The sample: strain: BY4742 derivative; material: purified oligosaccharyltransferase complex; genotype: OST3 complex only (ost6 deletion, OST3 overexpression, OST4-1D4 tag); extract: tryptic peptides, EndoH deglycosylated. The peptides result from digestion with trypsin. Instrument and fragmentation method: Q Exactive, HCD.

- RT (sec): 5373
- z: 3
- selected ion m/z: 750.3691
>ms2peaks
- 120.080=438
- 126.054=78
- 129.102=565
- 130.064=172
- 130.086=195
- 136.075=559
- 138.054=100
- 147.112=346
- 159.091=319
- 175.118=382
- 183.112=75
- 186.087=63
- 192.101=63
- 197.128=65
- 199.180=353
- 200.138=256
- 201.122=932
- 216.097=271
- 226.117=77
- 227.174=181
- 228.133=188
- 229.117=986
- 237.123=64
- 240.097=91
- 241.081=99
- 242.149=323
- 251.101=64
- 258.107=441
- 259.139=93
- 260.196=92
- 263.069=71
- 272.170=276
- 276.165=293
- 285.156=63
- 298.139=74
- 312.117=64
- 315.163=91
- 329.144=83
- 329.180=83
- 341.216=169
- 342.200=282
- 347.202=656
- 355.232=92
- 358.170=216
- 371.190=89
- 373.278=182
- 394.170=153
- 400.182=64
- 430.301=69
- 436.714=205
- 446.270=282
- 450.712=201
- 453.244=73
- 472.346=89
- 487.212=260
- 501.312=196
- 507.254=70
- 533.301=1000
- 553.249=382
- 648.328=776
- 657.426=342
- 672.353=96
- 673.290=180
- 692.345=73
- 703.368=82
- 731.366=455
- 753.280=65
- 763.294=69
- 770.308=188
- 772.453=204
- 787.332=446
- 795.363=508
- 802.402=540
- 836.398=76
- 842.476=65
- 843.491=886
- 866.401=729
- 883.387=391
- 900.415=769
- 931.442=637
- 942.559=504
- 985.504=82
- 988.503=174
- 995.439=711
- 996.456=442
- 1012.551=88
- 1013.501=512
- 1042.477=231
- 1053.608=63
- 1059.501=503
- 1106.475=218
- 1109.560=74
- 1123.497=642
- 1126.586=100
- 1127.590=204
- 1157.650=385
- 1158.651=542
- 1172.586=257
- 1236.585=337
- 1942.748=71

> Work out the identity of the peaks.
175.118 is y1, 276.165 is y2, 347.202 is y3, 446.270 is y4, 533.301 is y5, 648.328 is y6, 795.363 is y7, 866.401 is y8, 995.439 is y9, 1123.497 is y10, 1236.585 is y11, 358.170 is b3, 487.212 is b4, 673.290 is b5, 787.332 is b6, 394.170 is b6++, 900.415 is b7, 450.712 is b7++, 1013.501 is b8, 507.254 is b8++, 1126.586 is b9, 692.345 is b11++, 259.139 is y2-NH3, 731.366 is y7-CH4SO, 802.402 is y8-CH4SO, 931.442 is y9-CH4SO, 1059.501 is y10-CH4SO, 1106.475 is y10-NH3, 553.249 is y10-H2O++, 1172.586 is y11-CH4SO, 770.308 is b6-NH3, 883.387 is b7-NH3, 1109.560 is b9-NH3, 985.504 is a8, 329.144 is int QEA, 341.216 is int NIL, 355.232 is int LIQ, 371.190 is int IQE, 159.091 is W immonium

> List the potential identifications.
DNKEWNILIQEAM(ox)DSVATR
Estimated confidence: almost certain

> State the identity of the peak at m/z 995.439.
Identity of m/z 995.439: y9 - the last 9 residues (EAMDSVATR), charge 1+.